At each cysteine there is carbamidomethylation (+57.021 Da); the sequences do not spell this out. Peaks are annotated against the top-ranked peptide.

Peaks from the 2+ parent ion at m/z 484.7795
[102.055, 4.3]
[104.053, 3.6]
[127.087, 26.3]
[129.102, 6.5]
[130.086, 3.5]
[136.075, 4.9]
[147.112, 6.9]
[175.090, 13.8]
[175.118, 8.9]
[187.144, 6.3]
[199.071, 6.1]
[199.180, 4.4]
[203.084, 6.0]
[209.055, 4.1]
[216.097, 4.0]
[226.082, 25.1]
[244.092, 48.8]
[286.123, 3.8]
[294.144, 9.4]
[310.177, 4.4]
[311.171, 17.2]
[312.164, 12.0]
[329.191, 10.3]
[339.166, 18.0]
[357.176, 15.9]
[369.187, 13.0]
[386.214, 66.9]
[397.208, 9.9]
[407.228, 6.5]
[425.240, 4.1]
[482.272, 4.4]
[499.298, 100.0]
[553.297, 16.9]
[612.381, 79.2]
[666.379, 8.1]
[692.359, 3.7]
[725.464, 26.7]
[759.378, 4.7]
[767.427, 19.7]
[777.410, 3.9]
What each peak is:
y1 +R 175.118
y3 +PG 329.191
y4 +G 386.214
y5 +L 499.298
y6 +L 612.381
y7 +I 725.464
b2 +EN 244.092
b3 +I 357.176
y3-NH3 312.164
y4-NH3 369.187
y5-NH3 482.272
b2-H2O 226.082
b3-H2O 339.166
b8-NH3 777.410
a1 102.055
a2 216.097
Putative IDs:
#1 ENILLGPGR	low, 50%
#2 ENIILGPGR	low, 50%
Another precursor seems to contribute: AMTLGVSYK (2+, m/z 485.26): y1 147.112, b2 203.084, y2 310.177, y3 397.208, y5 553.297, y6 666.379, y7 767.427

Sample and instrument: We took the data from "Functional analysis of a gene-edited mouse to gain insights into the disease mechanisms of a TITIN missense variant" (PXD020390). Species sampled: Mus musculus. Recorded for this sample: material: heart. For digestion, trypsin was used. The mass spectrometer was Q Exactive.